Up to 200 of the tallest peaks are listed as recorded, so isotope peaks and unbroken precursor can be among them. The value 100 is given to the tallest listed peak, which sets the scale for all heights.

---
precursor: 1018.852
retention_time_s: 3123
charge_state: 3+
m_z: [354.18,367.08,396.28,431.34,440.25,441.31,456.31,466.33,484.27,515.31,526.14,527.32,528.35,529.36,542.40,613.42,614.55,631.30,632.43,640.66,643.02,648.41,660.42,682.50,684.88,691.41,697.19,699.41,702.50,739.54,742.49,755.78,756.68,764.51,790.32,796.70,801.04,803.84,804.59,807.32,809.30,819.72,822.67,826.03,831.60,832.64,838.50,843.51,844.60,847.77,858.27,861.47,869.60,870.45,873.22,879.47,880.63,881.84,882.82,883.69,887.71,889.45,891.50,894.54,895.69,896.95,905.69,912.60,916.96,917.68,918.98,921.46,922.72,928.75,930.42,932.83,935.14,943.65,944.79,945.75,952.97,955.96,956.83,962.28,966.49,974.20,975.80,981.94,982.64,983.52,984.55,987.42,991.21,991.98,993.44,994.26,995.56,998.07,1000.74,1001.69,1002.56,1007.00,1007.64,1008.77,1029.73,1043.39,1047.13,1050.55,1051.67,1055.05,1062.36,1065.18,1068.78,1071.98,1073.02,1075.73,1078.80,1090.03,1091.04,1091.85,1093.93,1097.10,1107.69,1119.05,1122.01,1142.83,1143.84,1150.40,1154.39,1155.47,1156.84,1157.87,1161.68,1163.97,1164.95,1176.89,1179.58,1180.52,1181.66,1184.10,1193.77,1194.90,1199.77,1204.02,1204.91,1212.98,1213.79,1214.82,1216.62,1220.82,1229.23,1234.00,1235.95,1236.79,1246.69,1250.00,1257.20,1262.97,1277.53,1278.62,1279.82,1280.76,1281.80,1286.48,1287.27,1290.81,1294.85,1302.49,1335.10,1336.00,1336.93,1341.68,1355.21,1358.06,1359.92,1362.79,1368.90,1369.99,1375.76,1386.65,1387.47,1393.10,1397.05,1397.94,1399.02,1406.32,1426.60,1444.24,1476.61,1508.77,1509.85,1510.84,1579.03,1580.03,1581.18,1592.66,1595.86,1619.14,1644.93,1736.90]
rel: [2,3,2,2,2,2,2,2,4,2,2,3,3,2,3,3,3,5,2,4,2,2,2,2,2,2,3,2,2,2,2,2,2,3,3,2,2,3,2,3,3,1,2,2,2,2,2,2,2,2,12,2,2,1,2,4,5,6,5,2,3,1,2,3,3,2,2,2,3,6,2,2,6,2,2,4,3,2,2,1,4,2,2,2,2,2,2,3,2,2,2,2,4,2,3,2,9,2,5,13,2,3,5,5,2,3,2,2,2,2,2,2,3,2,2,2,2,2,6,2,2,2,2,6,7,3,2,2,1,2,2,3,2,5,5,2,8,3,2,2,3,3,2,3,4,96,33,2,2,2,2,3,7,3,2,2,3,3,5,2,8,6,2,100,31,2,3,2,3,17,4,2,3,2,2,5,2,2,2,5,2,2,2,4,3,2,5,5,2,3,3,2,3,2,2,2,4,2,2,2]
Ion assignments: y11+ = 1279.82; y21++ = 1212.98; y22++ +F = 1286.48; y23++ +V = 1336.00; y26+++ +PDT = 995.56; b5+ = 484.27; b6+ +F = 631.30; y22+++ or b8-NH3+ = 858.27; b6+ M+1 = 632.43; y11+ M+1 = 1280.76
Ranked matches:
- APDTVFPFSQAESVWLPNHKDVLETAR - 0.99
Mods: none
Calculated monoisotopic mass: 3053.5247 Da
Bond coverage: 5 of 26
Protein match: Pyruvate dehydrogenase E1 component subunit beta (pdhB, P21882)
Residues: 294-320
Organism: Bacillus subtilis
Neutral mass: 3053.534 Da
Specificity: one end was not made by the enzyme

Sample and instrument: Source species: Bacillus subtilis subsp. subtilis str. 168. Experimental condition: strain: 168 trp+; material: cells (intracellular proteins); extract: Arg-C digest; method: LTQ Orbitrap Elite, CID. The fragmentation method was CID. The fragment scans are low resolution (about ±0.5 m/z).